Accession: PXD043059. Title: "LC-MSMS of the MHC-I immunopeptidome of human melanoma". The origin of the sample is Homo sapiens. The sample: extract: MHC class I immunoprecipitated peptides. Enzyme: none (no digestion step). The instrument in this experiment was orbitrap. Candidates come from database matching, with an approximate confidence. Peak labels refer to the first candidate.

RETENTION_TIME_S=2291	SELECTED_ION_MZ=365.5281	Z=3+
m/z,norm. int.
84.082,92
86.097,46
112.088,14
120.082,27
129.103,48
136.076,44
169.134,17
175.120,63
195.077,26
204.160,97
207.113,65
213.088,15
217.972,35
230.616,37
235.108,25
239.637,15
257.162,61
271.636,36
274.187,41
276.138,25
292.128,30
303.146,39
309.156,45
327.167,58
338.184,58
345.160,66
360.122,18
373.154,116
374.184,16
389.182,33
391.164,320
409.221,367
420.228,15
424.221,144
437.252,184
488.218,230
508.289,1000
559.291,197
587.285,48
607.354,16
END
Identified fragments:
274.19,y2 +RV
437.25,y3 +Y
508.29,y4 +A
607.35,y5 +V
276.14,b2 +KM(ox)
391.16,b3 +D
488.22,b4 +P
587.29,b5 +V
257.16,y2-NH3
420.23,y3-NH3
327.17,b3-CH4SO
373.15,b3-H2O
424.22,b4-CH4SO
559.29,a5
207.11,int AY-CO
213.09,int DP
235.11,int AY
360.12,int M(ox)DP
84.08,imm. K-NH3
112.09,imm. R-NH3
136.08,imm. Y
Putative peptide: KM(ox)DPVAYRV
Confidence: confident, 99%
Competing matches: none
Precursor mass error: +3.2 ppm; Matched intensity: 71%; Observed mass: 1093.562 Da; Residues the ladder does not order: K1-M2, R8-V9